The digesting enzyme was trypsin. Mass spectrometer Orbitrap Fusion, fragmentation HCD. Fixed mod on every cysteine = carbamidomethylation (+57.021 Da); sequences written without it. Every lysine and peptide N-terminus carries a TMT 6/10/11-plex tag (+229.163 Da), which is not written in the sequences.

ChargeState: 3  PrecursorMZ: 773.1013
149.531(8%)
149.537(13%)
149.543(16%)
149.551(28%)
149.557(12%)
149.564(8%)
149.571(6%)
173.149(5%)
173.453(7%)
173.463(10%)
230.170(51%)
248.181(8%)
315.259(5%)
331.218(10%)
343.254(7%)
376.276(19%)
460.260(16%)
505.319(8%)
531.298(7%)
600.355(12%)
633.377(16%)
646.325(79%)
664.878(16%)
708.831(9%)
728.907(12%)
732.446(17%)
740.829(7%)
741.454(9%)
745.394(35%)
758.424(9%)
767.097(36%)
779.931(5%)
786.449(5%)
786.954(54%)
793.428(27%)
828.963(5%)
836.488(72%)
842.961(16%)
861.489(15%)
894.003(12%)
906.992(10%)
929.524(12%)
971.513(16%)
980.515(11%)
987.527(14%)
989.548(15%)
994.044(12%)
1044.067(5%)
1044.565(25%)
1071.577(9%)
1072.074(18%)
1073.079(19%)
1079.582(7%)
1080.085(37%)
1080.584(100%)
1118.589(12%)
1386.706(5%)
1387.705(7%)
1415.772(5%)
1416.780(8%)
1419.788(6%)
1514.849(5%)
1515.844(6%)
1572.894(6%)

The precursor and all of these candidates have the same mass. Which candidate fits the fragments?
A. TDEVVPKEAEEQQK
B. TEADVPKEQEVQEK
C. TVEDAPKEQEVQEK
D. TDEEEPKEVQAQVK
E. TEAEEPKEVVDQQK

Which one? B, TEADVPKEQEVQEK.

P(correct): 99%
Assignments: b4 646.325 | y10²⁺ 836.488 | y9²⁺ 786.954 | whole tag 230.170 | p-H2O³⁺ 767.097 | b5 745.394 | b10²⁺ 793.428 | y1 376.276 | y4 732.446 | b11²⁺ 842.961 | b2 460.260 | b8²⁺ 664.878 | b13²⁺ 971.513 | y3 633.377 | y5 861.489 | y6 989.548 | b7²⁺ 600.355 | y11²⁺ 894.003 | y12²⁺ 929.524 | b9²⁺ 728.907 | y13²⁺ 994.044 | y7 1118.589 | b12²⁺ 906.992 | b1 331.218 | y2 505.319 | b3 531.298 | y9 1572.894